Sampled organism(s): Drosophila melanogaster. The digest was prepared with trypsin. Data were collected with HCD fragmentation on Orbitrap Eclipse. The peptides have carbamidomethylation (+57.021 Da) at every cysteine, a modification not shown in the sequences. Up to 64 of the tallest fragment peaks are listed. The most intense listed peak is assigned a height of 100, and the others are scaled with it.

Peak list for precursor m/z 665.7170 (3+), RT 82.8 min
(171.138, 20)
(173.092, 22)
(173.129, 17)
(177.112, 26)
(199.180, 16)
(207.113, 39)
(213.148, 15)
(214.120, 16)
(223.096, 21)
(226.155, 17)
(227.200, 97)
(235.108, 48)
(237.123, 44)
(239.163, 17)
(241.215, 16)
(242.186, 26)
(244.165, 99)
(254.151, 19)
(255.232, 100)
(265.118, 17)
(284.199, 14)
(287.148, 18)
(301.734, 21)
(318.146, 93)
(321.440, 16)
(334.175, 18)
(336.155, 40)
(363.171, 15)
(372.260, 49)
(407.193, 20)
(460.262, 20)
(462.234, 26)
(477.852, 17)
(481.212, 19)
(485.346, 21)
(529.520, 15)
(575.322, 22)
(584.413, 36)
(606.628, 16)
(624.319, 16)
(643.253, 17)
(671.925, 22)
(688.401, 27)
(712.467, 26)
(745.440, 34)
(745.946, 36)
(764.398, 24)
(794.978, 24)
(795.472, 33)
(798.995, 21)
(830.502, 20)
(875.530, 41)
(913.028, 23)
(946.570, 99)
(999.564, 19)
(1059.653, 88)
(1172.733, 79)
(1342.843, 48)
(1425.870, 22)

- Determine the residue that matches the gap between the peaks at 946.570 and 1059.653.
  Observed difference: 113.083. Matching residue: leucine or isoleucine (L/I). Residue mass: 113.084.

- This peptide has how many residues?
  18 residues in total.

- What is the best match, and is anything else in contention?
  - ATYAVM[Oxidation]GLLIAYQVLKPK, 99%

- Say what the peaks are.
  244.165 = y2 | 372.260 = y3 | 485.346 = y4 | 584.413 = y5 | 712.467 = y6 | 875.530 = y7 | 946.570 = y8 | 1059.653 = y9 | 1172.733 = y10 | 1342.843 = y12 | 671.925 = y12(2+) | 745.440 = y13(2+) | 794.978 = y14(2+) | 830.502 = y15(2+) | 173.092 = b2 | 336.155 = b3 | 407.193 = b4 | 226.155 = y2-H2O | 284.199 = y5-NH3(2+) | 1425.870 = y13-CH4SO | 318.146 = b3-H2O | 207.113 = int(YA-CO) | 235.108 = int(YA) | 237.123 = int(TY-CO) | 242.186 = int(LK) | 265.118 = int(TY) | 334.175 = int(YAV) | 462.234 = int(AYQV) | 481.212 = int(YAVM[Oxidation]) | 745.946 = y13(2+) M+1